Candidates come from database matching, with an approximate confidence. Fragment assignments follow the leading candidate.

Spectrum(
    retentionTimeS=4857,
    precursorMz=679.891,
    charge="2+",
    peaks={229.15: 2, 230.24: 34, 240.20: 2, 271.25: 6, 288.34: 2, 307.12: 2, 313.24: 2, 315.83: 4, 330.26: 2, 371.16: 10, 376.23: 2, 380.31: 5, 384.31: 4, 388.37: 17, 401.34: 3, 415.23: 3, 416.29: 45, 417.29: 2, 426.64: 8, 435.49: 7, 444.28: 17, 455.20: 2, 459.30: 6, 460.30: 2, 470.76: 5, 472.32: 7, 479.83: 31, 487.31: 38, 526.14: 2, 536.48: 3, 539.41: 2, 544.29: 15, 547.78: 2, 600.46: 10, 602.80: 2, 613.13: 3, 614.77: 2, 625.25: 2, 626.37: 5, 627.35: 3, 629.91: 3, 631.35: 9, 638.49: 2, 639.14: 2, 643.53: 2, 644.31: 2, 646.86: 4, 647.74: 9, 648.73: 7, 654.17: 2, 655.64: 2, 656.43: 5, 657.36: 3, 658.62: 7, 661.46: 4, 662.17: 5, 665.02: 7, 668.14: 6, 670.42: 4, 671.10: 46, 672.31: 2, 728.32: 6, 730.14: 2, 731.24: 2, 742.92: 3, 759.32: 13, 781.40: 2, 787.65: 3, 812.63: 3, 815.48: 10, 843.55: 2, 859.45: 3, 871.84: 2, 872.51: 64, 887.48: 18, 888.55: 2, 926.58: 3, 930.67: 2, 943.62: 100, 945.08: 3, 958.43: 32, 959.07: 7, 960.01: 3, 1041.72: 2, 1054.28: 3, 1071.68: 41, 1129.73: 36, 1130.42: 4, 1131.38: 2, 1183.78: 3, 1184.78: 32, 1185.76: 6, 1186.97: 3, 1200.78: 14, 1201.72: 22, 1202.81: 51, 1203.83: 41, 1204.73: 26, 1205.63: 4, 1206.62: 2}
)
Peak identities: 271.25 [y2-NH3] | 384.31 [y3-NH3] | 388.37 [a1] | 401.34 [y3] | 416.29 [b1] | 417.29 [b1 iso1] | 459.30 [a2] | 472.32 [y4] | 487.31 [b2] | 544.29 [b3] | 600.46 [y5] | 631.35 [b4] | 671.10 [p-H2O^2+] | 759.32 [b5] | 815.48 [y7] | 859.45 [a6] | 872.51 [y8] | 887.48 [b6] | 888.55 [b6 iso1] | 926.58 [y9-NH3] | 943.62 [y9] | 958.43 [b7] | 1071.68 [b8] | 1184.78 [b9] | 1185.76 [b9 iso1]
Likeliest peptide: (tmt)-WAGSQQAIIR (0.99)
Calculated mass: 1357.7669 Da
Cleavages seen: 9 of 9
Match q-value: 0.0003
Protein match: Uncharacterized protein (PAPYR_1757, A0ABQ8UWB6)
Location: 310-319
Protein's organism: Paratrimastix pyriformis

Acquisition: The sample was prepared from Paratrimastix pyriformis. Sample details: material: cells; tmt channels: differential centrifugation subcellular fractions (LOPIT). Proteolytic enzyme: trypsin. The spectra come from Orbitrap Fusion, and fragmentation was by CID. MS2 resolution: low (0.5 m/z tolerance).